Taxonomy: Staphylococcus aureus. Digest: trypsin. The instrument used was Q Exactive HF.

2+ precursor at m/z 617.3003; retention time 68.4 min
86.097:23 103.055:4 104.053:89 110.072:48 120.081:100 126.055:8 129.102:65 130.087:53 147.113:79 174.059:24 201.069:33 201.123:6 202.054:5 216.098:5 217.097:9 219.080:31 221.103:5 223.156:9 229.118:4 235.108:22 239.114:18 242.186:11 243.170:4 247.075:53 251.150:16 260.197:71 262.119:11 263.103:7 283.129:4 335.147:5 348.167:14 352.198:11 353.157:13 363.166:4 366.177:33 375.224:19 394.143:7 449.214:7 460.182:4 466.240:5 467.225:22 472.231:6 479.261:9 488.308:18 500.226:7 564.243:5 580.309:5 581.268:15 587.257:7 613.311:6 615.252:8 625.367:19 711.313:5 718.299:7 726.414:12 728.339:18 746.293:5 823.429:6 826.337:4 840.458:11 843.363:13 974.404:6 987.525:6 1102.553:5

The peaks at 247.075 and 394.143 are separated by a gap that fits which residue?
The peaks are 147.068 apart, matching phenylalanine (F) with residue mass 147.068.

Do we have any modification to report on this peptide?
No modifications to list.

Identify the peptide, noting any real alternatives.
MDFNTHLDLK - 99%

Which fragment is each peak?
86.097 = immonium L/I; 104.053 = immonium M; 110.072 = immonium H; 120.081 = immonium F; 129.102 = y(1)-H2O; 130.087 = y(1)-NH3; 147.113 = y(1); 201.123 = LD-CO internal; 216.098 = NT internal; 219.080 = a(2); 221.103 = TH-H2O internal; 223.156 = HL-CO internal; 229.118 = LD internal; 235.108 = DF-CO internal; 239.114 = TH internal; 242.186 = y(2)-H2O; 243.170 = y(2)-NH3; 247.075 = b(2); 251.150 = HL internal; 260.197 = y(2); 262.119 = FN internal; 263.103 = DF internal; 335.147 = NTH-H2O internal; 352.198 = THL internal; 353.157 = NTH internal; 363.166 = FNT internal; 366.177 = HLD internal; 375.224 = y(3); 394.143 = b(3); 466.240 = NTHL internal; 467.225 = THLD internal; 479.261 = HLDL internal; 488.308 = y(4); 500.226 = FNTH internal; 625.367 = y(5); 718.299 = a(6); 726.414 = y(6); 746.293 = b(6); 823.429 = y(7)-NH3; 840.458 = y(7); 974.404 = b(8); 987.525 = y(8); 1102.553 = y(9)

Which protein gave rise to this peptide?
DUF47 domain-containing protein (ykaA, A0A0D1GNJ9), residues 30 to 39 (other genes whose proteins hold it: 1).

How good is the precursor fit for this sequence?
The error is +0.1 ppm relative to the theoretical m/z of 617.3003.

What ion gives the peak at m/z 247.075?
Peak m/z 247.075 -> b(2): the first 2 residues (MD), charge 1+.

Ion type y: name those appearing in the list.
y1, y2, y3, y4, y5, y6, y7, y8 and y9.